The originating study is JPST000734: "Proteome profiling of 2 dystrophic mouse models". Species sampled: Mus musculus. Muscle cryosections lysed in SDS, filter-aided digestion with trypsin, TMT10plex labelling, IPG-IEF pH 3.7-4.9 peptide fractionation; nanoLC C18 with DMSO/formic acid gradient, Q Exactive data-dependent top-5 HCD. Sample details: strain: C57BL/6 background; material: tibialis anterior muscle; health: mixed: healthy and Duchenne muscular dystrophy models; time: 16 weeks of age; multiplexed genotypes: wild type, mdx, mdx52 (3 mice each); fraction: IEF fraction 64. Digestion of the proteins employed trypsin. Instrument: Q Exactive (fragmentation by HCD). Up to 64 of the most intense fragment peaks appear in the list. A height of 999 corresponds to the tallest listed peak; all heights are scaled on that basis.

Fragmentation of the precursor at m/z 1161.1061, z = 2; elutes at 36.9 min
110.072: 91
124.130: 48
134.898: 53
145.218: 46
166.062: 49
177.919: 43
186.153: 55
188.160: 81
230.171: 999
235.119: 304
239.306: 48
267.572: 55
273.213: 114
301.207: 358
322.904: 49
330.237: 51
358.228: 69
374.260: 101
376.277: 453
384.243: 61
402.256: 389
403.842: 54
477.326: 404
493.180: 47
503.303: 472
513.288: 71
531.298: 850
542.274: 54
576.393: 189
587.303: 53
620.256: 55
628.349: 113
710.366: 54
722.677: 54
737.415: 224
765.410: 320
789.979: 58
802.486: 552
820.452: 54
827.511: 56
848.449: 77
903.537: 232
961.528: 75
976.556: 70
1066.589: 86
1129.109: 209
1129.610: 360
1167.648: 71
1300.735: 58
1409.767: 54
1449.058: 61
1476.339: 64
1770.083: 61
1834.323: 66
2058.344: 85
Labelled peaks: 376.28 [y1 +K[TMT6plex]]; 477.33 [y2 +T]; 576.39 [y3 +V]; 802.49 [y5 +PE]; 903.54 [y6 +T]; 1066.59 [y7 +Y]; 1167.65 [y8 +T]; 1409.77 [y10 +LE]; 301.21 [b1 +[TMT6plex]-A]; 402.26 [b2 +T]; 531.30 [b3 +E]; 628.35 [b4 +P]; 765.41 [b5 +H]; 384.24 [b2-H2O]; 513.29 [b3-H2O]; 848.45 [b6-CH4SO]; 961.53 [b7-CH4SO]; 273.21 [a1]; 374.26 [a2]; 503.30 [a3]; 737.42 [a5]; 1129.11 [precursor-CH4SO 2+]; 235.12 [int PH]; 110.07 [imm(H)]; 230.17 [whole tag]; 1129.61 [precursor-CH4SO 2+ isotope]
ID: [TMT6plex]-ATEPHM[Oxidation]LETYTPEVTK[TMT6plex] - 0.99
Formula: C97[13C]8H167N21[15N]2O33S; Calculated mass: 2320.2026 Da; Precursor mass error: -2.2 ppm; Explained intensity: 81%; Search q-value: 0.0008; Organism: Mus musculus; Residues whose order the peaks leave open: L7-E8, P12-E13